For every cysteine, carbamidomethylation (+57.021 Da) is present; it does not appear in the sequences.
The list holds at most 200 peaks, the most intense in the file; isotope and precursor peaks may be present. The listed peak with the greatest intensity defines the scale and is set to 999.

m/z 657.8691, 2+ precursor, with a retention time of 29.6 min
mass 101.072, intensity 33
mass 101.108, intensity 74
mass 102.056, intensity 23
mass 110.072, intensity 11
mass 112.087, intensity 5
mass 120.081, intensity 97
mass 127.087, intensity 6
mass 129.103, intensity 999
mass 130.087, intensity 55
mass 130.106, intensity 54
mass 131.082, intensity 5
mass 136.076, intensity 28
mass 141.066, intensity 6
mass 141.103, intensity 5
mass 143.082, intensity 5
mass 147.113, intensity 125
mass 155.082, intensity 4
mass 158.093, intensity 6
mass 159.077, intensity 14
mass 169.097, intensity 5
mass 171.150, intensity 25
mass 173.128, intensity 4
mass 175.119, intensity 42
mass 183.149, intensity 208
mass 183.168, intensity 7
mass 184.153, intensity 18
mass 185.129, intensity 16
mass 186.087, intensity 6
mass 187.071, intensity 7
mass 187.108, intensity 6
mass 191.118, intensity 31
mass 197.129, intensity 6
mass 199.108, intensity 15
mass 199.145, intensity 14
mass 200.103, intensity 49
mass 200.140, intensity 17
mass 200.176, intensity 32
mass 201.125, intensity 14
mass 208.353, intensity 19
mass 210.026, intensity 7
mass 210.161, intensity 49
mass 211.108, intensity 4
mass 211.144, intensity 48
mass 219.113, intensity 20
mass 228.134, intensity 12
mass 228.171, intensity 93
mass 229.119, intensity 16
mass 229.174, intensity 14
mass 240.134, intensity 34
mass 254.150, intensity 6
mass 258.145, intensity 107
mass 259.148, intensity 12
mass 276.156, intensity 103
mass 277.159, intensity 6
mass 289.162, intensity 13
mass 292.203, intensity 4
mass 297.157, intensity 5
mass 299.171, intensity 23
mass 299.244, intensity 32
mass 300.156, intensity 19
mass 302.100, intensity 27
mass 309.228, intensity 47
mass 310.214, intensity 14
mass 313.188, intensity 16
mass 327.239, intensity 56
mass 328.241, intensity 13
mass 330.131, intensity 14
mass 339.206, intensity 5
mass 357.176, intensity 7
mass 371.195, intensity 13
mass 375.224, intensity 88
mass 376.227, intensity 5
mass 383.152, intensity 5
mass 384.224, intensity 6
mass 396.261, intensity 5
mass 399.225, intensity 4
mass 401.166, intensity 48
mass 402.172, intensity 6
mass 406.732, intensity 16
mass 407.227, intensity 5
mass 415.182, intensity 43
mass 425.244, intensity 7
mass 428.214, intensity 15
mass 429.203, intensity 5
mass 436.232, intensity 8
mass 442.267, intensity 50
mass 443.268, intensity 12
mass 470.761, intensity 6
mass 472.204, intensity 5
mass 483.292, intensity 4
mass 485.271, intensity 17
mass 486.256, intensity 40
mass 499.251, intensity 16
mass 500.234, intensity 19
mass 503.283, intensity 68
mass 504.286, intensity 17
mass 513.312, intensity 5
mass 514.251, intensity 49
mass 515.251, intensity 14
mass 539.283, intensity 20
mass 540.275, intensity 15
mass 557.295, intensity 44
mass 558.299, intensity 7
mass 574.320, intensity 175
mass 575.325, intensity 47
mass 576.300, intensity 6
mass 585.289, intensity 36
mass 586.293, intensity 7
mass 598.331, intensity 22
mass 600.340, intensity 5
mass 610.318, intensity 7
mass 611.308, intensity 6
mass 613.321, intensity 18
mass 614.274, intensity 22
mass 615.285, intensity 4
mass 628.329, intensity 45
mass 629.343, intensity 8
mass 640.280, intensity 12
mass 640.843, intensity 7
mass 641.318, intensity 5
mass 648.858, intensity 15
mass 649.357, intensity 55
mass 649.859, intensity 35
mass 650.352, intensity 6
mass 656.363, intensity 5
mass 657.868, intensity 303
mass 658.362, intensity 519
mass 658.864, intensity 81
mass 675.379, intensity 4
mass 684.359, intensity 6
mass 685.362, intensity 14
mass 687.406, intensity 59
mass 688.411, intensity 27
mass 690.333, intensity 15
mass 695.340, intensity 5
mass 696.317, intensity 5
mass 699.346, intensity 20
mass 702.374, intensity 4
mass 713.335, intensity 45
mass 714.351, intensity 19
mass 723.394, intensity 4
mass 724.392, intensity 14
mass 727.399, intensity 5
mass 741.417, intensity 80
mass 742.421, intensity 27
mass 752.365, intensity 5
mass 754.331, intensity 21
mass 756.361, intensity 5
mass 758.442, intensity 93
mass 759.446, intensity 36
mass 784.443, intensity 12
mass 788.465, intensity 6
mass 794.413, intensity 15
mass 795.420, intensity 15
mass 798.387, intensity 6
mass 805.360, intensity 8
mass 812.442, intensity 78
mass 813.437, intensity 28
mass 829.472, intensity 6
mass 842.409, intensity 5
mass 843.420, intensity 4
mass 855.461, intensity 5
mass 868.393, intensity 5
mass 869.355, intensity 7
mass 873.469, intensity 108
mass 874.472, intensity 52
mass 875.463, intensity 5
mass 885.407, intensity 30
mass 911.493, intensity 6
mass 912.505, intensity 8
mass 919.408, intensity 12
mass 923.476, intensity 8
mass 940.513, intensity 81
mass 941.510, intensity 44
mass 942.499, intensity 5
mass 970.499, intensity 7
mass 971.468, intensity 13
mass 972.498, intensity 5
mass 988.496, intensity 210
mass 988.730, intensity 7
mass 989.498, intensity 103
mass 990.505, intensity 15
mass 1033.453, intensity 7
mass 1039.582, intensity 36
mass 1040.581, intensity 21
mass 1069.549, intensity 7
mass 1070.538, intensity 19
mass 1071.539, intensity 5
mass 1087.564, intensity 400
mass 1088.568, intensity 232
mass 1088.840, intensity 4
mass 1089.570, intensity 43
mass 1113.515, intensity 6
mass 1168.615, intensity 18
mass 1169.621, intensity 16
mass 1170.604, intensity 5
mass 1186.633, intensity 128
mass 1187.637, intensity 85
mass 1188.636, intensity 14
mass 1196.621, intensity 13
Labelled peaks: 129.103 y1-H2O+ | 1087.564 y10+ | 657.868 p++ | 1088.568 y10+ isotope | 988.496 y9+ | 574.320 y5+ | 1186.633 y11+ | 147.113 y1+ | 873.469 y8+ | 258.145 y2-H2O+ | 276.156 y2+ | 989.498 y9+ isotope | 228.171 b2+ | 758.442 y7+ | 375.224 y3+ | 1187.637 y11+ isotope | 940.513 b9+ | 741.417 b7+ | 101.108 a1+ | 503.283 y4+ | 687.406 y6+ | 327.239 b3+ | 649.357 p-NH3++ | 130.087 y1-NH3+ | 130.106 y1-H2O+ isotope | 874.472 y8+ isotope | 442.267 b4+ | 200.103 AQ internal | 210.161 b2-H2O+ | 211.144 b2-NH3+ | 401.166 VDDA internal | 575.325 y5+ isotope | 309.228 b3-H2O+ | 628.329 b6+ | 941.510 b9+ isotope | 557.295 b5+ | 1089.570 y10+ 2nd isotope | 415.182 DDAI internal | 486.256 y4-NH3+ | 759.446 y7+ isotope | 1039.582 b10+ | 649.859 p-NH3++ isotope | 101.072 immonium Q | 299.244 a3+ | 200.176 a2+ | 742.421 b7+ isotope | 302.100 DDA internal | 688.411 y6+ isotope | 171.150 VV-CO internal | 102.056 immonium E | 299.171 AQV internal | 1040.581 b10+ isotope | 539.283 b5-H2O+ | 1070.538 y10-NH3+ | 300.156 DAI internal | 1168.615 b11+ | 485.271 y4-H2O+ | 504.286 y4+ isotope | 200.140 QV-CO internal | 1169.621 b11+ isotope | 406.732 b8++ | 185.129 AI internal | 313.188 IAQ internal | 229.119 VE internal | 428.214 AQVE internal | 990.505 y9+ 2nd isotope | 795.420 b8-NH3+ | 648.858 p-H2O++ | 229.174 b2+ isotope | 1188.636 y11+ 2nd isotope | 724.392 b7-NH3+ | 159.077 DA-CO internal | 201.125 VE-CO internal | 310.214 b3-NH3+ | 330.131 VDD internal | 199.145 VV internal | 371.195 DAIA internal | 971.468 y9-NH3+ | 328.241 b3+ isotope | 443.268 b4+ isotope | 259.148 y2-H2O+ isotope | 228.134 QV internal | 923.476 b9-NH3+ | 357.176 QVE internal | 187.071 DA internal | 1069.549 y10-H2O+ | 425.244 b4-NH3+ | 610.318 b6-H2O+ | 558.299 b5+ isotope | 470.761 b9++ | 611.308 b6-NH3+ | 384.224 AIAQ internal | 402.172 VDDA internal isotope | 576.300 b11-NH3++ | 277.159 y2+ isotope | 376.227 y3+ isotope | 600.340 a6+ | 855.461 y8-H2O+ | 1071.539 y10-NH3+ isotope | 211.108 VE-H2O internal
Likeliest peptide: KVVDDAIAQVEK
Estimated confidence: near certain, 99%
PTMs: none; Elemental formula: C57H99N15O20; Calculated mass: 1313.7191 Da; Cleavages seen: 11 of 11; Residues whose order the peaks leave open: none
Probably co-isolated: RADELNGELDNA/2 at m/z 658.81, with 699.346 b6+ | 756.361 b7+ | 885.407 b8+ | 1113.515 b10+

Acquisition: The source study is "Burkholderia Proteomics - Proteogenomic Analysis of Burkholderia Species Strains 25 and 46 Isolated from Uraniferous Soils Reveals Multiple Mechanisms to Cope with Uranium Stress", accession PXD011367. The biological source of the sample is Burkholderia sp. H5.7(2011). Two Burkholderia strains isolated from uranium-contaminated soil were grown in microcosms with or without uranyl nitrate to study how they cope with uranium stress. Cell proteomes from treated and untreated cultures at day 1, the time of maximum uranium depletion, were compared by label-free shotgun proteomics alongside genome sequencing. Conditions of this sample: strain: SRS-46; genome: SAMN08567954; material: cells; treatment: untreated (no uranium); dose: 0 µM uranium; time: 1 day; medium: 4 M medium with 0.04% yeast extract. Enzyme: trypsin. MS instrument: Q Exactive.